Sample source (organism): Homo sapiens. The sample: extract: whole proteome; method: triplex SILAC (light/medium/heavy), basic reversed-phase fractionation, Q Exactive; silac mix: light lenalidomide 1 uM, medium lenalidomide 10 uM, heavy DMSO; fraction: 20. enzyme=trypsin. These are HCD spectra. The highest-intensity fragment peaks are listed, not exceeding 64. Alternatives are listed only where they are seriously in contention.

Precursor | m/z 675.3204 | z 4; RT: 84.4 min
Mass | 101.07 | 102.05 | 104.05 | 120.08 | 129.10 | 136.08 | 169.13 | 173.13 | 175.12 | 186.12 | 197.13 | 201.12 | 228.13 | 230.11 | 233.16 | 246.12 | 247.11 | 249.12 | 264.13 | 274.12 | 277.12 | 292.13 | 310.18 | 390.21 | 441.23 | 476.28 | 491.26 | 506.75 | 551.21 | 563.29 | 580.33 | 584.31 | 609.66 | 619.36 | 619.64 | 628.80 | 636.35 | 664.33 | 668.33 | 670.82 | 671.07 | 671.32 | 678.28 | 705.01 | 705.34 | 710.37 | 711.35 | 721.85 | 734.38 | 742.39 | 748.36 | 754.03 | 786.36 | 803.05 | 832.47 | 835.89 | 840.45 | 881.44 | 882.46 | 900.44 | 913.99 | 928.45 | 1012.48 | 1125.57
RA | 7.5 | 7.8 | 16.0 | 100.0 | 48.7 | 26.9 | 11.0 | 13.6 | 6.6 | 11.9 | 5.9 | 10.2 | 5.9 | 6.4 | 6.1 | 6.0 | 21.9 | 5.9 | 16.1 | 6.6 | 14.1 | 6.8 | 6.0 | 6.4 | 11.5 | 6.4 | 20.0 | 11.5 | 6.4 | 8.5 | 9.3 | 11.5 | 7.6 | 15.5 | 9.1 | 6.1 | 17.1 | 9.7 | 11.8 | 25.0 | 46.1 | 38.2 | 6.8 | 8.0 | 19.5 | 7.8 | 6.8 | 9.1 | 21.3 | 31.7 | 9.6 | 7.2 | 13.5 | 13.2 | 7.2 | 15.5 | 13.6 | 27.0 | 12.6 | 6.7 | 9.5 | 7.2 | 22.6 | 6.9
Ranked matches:
1. QYFEQFGKVEDAMLMFDKTTNR (confidence 99%)
PTMs: none | Formula: C120H180N30O37S2 | Monoisotopic mass: 2697.2567 Da | Mass error: -1.6 ppm | Protein: RNA-binding protein Musashi homolog 2 (MSI2, Q96DH6) | Position in protein: 128-149
Assigned peaks:
| m/z | ion |
|---|---|
| 101.07 | a1 |
| 102.05 | immonium E |
| 104.05 | immonium M |
| 120.08 | immonium F |
| 136.08 | immonium Y |
| 175.12 | y1 |
| 186.12 | int(GK) |
| 249.12 | int(FE-CO) |
| 264.13 | a2 |
| 274.12 | b2-H2O |
| 277.12 | int(FE) |
| 292.13 | b2 |
| 310.18 | y5²⁺ |
| 390.21 | y3 |
| 441.23 | y7²⁺ |
| 491.26 | y4 |
| 506.75 | y8²⁺ |
| 551.21 | b4-NH3 |
| 563.29 | y9²⁺ |
| 619.36 | y5 |
| 628.80 | b10²⁺ |
| 664.33 | y11²⁺ |
| 668.33 | y17³⁺ |
| 670.82 | precursor-H2O⁴⁺ |
| 671.07 | precursor-NH3⁴⁺ |
| 671.32 | precursor-NH3⁴⁺ isotope |
| 678.28 | b5-H2O |
| 721.85 | y12²⁺ |
| 734.38 | y6 |
| 754.03 | y19³⁺ |
| 786.36 | y13²⁺ |
| 803.05 | y20³⁺ |
| 835.89 | y14²⁺ |
| 881.44 | y7 |
| 928.45 | y16²⁺ |
| 1012.48 | y8 |
| 1125.57 | y9 |